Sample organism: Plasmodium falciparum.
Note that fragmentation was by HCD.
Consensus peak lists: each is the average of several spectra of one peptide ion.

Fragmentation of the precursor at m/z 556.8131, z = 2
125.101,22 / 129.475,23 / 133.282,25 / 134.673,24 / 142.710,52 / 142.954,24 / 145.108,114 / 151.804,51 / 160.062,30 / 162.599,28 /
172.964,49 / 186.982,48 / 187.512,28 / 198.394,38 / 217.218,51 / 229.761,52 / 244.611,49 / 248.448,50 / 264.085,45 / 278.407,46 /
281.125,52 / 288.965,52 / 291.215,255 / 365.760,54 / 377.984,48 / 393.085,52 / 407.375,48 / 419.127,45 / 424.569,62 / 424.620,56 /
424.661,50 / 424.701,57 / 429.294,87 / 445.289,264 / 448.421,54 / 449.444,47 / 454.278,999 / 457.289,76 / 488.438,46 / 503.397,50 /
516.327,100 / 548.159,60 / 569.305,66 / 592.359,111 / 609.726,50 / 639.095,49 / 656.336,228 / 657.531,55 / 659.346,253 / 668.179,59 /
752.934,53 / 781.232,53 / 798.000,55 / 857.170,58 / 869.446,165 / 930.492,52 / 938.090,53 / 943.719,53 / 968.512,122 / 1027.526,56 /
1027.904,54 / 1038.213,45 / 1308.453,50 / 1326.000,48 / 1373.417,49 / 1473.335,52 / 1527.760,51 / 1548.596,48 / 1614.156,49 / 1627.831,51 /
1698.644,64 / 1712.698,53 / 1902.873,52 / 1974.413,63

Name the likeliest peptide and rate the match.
{"(itraq4)-VNVSDYK(itraq4)": 0.99}

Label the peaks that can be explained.
145.108 (cleaved tag), 291.215 (y1), 429.294 (a3), 454.278 (y2), 457.289 (b3), 569.305 (y3), 656.336 (y4), 659.346 (b5), 869.446 (y6)

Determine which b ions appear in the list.
b3 and b5.

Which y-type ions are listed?
y1, y2, y3, y4 and y6.